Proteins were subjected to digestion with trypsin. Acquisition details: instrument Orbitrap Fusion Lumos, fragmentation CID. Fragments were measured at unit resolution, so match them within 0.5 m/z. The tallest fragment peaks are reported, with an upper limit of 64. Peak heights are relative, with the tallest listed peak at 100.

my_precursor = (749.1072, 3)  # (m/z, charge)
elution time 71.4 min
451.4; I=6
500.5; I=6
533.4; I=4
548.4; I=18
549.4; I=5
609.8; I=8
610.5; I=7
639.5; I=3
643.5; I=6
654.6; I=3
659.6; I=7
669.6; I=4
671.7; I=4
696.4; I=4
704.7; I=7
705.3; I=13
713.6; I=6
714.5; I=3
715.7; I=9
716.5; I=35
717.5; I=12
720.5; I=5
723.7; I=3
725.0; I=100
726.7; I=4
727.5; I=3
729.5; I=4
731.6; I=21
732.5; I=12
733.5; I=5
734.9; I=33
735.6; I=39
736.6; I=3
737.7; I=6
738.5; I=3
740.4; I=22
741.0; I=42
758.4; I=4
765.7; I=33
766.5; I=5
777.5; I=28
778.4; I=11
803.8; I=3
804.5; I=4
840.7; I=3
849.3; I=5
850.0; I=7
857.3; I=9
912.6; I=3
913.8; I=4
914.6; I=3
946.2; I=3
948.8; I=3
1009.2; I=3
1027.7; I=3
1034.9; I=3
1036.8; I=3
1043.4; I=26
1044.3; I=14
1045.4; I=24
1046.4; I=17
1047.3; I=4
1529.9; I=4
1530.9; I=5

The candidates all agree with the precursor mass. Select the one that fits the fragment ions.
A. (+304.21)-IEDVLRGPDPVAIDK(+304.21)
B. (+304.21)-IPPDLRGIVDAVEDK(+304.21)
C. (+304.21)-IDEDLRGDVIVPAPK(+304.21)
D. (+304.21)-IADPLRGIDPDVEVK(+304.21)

C; (+304.21)-IDEDLRGDVIVPAPK(+304.21).

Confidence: confident
Interpreted peaks:
451.4 → y1
533.4 → b2
548.4 → y2
549.4 → y2 13C
609.8 → b8++
659.6 → b9++
715.7 → b10++
716.5 → y4
717.5 → y4 13C
734.9 → y11++
765.7 → b11++
777.5 → b4
778.4 → b4 13C
857.3 → y13++
1027.7 → y7
1529.9 → b11